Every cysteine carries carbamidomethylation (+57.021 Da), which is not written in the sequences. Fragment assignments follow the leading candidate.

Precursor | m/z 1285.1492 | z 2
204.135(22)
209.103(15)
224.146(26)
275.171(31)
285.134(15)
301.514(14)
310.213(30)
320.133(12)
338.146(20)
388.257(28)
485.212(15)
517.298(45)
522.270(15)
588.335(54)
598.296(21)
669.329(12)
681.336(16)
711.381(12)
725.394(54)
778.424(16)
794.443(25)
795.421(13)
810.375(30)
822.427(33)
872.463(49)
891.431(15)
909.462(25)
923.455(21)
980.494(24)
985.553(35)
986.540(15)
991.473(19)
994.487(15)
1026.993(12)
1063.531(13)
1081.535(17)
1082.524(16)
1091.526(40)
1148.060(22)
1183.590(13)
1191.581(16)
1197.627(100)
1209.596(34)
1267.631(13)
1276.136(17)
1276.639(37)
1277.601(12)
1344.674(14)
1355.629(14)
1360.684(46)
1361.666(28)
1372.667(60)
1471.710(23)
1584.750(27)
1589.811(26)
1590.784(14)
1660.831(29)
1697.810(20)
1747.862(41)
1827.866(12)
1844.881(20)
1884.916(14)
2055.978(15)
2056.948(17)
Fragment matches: 204.14 (y2); 275.17 (y3); 388.26 (y4); 517.30 (y5); 588.34 (y6); 725.39 (y7); 872.46 (y8); 985.55 (y9); 1197.63 (y11); 1360.68 (y12); 1589.81 (y14); 1660.83 (y15); 1747.86 (y16); 1884.92 (y17); 2055.98 (y19); 822.43 (b7); 909.46 (b8); 980.49 (b9); 1081.54 (b10); 1209.60 (b11); 1372.67 (b12); 1584.75 (b14); 1697.81 (b15); 1844.88 (b16); 991.47 (b17++); 1026.99 (b18++); 1091.53 (b19++); 1148.06 (b20++); 1183.59 (b21++); 1471.71 (y13-NH3); 310.21 (b3-H2O); 891.43 (b8-H2O); 1063.53 (b10-H2O); 1191.58 (b11-H2O); 1355.63 (b12-NH3); 1827.87 (b16-NH3); 1082.52 (b19-H2O++); 1344.67 (a12); 1276.14 (precursor-H2O++); 1276.64 (precursor-NH3++); 209.10 (int. HA); 285.13 (int. FH); 320.13 (int. HAE-H2O); 338.15 (int. HAE); 485.21 (int. FHAE); 681.34 (int. PDIFHA)
Peptide: LTIWGNHSATQYPDIFHAEIAGK
Confidence: 0.99
Elemental formula: C118H173N31O34
Calculated mass: 2568.2761 Da
Bonds covered: 16 of 22
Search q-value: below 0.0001
Species: Streptomyces peucetius
Measured neutral mass: 2568.284 Da
Residues the ladder does not order: L1-W4, G5-N6, P13-D14, G22-K23

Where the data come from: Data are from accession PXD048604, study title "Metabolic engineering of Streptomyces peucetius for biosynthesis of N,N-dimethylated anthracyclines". The sample derives from Streptomyces peucetius subsp. caesius. The sample was digested using trypsin. Fragmentation by HCD; spectra measured on Q Exactive HF.